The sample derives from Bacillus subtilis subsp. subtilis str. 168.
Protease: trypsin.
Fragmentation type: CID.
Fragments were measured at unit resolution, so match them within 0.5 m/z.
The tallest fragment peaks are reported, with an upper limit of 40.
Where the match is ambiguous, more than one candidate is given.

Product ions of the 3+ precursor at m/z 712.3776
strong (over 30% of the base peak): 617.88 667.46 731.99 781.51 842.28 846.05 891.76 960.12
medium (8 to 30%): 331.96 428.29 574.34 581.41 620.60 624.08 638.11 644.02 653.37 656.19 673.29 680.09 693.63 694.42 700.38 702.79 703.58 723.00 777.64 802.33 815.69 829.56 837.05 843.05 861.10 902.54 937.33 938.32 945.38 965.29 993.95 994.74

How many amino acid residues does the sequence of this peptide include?
Residue count: 20.

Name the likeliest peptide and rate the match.
SEDIEVEVPIHLTGEAIGVK - 99%

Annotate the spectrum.
* 331.96 = b3+
* 574.34 = b5+
* 617.88 = y12++
* 667.46 = y13++
* 673.29 = y7+ or b6+
* 723.00 = b13-H2O++ or y14-H2O++
* 731.99 = y14++ or b13++
* 781.51 = y15++
* 802.33 = b7+
* 846.05 = y16++
* 902.54 = y17++
* 945.38 = b18++
* 960.12 = y18++

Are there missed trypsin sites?
No, none.

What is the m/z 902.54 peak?
The ion observed at m/z 902.54 is y17++. It represents the last 17 residues (IEVEVPIHLTGEAIGVK), charge 2+.